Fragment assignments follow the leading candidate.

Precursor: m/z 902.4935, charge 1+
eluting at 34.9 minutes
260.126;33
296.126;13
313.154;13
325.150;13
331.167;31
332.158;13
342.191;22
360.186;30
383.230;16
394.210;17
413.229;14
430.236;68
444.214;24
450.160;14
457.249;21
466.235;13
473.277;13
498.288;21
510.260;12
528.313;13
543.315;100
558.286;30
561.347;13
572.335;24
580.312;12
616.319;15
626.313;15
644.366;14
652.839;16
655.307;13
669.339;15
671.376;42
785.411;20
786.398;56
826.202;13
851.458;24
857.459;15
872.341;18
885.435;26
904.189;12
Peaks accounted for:
- 360.186: y(3)
- 473.277: y(4)
- 572.335: y(5)
- 260.126: b(3)
- 331.167: b(4)
- 430.236: b(5)
- 543.315: b(6)
- 671.376: b(7)
- 785.411: b(8)
- 313.154: b(4)-H2O
- 885.435: prec-NH3
Sequence: STAAVIQNV
Confidence: 99%
Other contenders: n/a
Monoisotopic mass: 901.4869 Da
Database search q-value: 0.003
Source protein: Nuclear factor related to kappa-B-binding protein (NFRKB, Q6P4R8)
Precursor neutral mass: 901.486 Da

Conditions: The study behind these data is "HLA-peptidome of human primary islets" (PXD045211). The biological material was derived from Homo sapiens. The sample: material: pancreatic islets; clinical group: non-diabetic donor; treatment: none (untreated); extract: HLA class I-bound peptides (W6/32 immunoprecipitation). These are peptides measured without any protease digest. The instrument used was timsTOF SCP.